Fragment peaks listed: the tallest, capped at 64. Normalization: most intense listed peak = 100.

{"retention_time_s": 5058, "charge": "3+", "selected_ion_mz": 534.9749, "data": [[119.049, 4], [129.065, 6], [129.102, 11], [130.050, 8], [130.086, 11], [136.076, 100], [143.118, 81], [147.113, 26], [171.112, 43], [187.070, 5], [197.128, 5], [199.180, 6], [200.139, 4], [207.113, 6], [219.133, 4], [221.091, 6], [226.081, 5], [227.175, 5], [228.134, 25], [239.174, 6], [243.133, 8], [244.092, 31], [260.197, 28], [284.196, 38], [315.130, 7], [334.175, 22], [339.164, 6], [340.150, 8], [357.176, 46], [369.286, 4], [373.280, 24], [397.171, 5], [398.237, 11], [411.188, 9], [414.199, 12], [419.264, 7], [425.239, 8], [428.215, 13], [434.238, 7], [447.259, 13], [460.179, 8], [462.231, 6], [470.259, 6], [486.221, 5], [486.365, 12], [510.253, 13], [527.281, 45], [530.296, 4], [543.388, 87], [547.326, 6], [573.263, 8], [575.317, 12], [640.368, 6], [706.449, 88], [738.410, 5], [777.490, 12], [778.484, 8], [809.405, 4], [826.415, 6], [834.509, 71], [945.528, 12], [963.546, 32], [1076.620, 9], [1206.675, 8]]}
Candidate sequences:
- AVINELEGAYGLLIK (99%)
Chemical formula: C74H123N17O22
Monoisotopic mass: 1601.9029 Da
Explained intensity: 84%
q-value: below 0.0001
Protein match: glutamine--fructose-6-phosphate transaminase (isomerizing) (SMACR_00314, A0A8S9A5X9)
Position in protein: 166-180
Organism: Sordaria macrospora
Assigned peaks:
136.08: imm. Y
706.45: y6
543.39: y5
143.12: a2
834.51: y8
357.18: int INE
527.28: b5
171.11: b2
284.20: b3
963.55: y9
244.09: int NE
260.20: y2
147.11: y1
228.13: int IN
373.28: y3
334.18: int YGL
510.25: b5-NH3
447.26: int YGLL
777.49: y7
945.53: y9-H2O
486.37: y4
130.09: y1-NH3
398.24: b4
129.10: y1-H2O
1076.62: y10
243.13: int EL
129.07: int GA
470.26: int INEL
199.18: int LL-CO
221.09: int YG
339.16: int INE-H2O
640.37: b6
226.08: int NE-H2O
227.18: int LL
486.22: int NELE
187.07: int EG
200.14: int IN-CO
809.41: b8-NH3

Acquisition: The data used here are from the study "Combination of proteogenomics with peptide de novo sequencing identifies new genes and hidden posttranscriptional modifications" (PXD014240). Taxonomy: Sordaria macrospora. Sample details: strain: R19027 (wild type); genotype: wild type; genome: PRJNA391581; material: mycelium; time: 7 days; medium: BMM liquid medium; method: trypsin digestion, pH 8. Digestion: trypsin.